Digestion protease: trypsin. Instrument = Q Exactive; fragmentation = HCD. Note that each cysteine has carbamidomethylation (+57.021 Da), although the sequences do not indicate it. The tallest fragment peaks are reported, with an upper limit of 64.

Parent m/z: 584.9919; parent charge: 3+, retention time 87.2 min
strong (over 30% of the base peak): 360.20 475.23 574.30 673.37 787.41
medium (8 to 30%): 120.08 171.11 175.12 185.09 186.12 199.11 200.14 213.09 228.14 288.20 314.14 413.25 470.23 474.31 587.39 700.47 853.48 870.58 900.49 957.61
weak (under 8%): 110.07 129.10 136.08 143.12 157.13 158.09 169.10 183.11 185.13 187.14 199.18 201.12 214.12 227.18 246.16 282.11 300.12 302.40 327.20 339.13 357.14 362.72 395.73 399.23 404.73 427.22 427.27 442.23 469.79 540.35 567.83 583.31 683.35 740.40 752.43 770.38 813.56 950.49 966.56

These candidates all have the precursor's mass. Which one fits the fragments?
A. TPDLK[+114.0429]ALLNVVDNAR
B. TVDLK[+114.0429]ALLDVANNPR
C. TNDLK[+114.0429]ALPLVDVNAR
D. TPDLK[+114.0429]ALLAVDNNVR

A, namely TPDLK[+114.0429]ALLNVVDNAR. A count of matched b and y ions gives 14 for A, 2 for B, 5 for C and 9 for D.

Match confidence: firm
Peak identities: 157.13 -> internal AL-CO, 158.09 -> y1-NH3, 171.11 -> a2, 175.12 -> y1, 185.13 -> internal AL, 186.12 -> internal NV-CO, 199.11 -> b2, 199.18 -> internal LL-CO, 200.14 -> internal LN-CO, 214.12 -> internal NV, 227.18 -> internal LL, 228.14 -> internal LN, 246.16 -> y2, 314.14 -> b3, 327.20 -> internal LNV, 360.20 -> y3, 399.23 -> a4, 427.22 -> b4, 427.27 -> internal LK[+114.0429]A, 475.23 -> y4, 540.35 -> internal LK[+114.0429]AL, 574.30 -> y5, 673.37 -> y6, 740.40 -> b6, 752.43 -> internal PDLK[+114.0429]AL, 770.38 -> y7-NH3, 787.41 -> y7, 853.48 -> b7, 900.49 -> y8, 966.56 -> b8
Apparently also in the isolation window: DPSGLLISVIR, 2+, precursor 585.35. Ions: 213.09 -> b2, 288.20 -> y2, 300.12 -> b3, 357.14 -> b4, 470.23 -> b5, 474.31 -> y4, 583.31 -> b6, 587.39 -> y5, 700.47 -> y6, 813.56 -> y7, 870.58 -> y8, 957.61 -> y9